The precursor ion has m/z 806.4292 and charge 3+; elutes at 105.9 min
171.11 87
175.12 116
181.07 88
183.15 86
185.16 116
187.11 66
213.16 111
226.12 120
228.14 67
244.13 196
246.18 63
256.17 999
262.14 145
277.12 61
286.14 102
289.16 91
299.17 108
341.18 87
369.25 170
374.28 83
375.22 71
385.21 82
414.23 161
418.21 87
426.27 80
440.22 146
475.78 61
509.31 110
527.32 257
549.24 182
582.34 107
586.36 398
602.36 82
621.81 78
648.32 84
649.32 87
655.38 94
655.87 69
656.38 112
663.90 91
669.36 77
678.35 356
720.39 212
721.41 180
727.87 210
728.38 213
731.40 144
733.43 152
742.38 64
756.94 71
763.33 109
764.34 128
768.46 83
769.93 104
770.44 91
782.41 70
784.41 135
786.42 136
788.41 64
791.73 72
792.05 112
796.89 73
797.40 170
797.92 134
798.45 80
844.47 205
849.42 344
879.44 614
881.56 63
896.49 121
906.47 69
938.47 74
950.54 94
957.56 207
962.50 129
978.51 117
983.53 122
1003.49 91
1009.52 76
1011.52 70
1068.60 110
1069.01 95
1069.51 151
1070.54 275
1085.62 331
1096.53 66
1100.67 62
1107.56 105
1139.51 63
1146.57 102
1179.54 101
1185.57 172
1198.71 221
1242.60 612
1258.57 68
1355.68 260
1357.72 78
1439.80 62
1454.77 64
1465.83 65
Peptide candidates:
1. KWARPPISLNFEVPFAC(+57.02)SGLK, 60%
Peak assignments:
y8	879.44
b19-H2O++	1070.54
b12++	720.39
y8++	440.22
y9	978.51
b10++	582.34
y10	1107.56
b13++	769.93
b11++	655.87
b12	1439.80

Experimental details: The sample is from Nematostella vectensis. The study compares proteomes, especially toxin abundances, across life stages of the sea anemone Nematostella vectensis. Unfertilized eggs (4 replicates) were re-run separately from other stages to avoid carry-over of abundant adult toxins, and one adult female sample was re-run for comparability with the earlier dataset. Proteolytic enzyme: trypsin. Note that the data were acquired on Q Exactive with HCD fragmentation.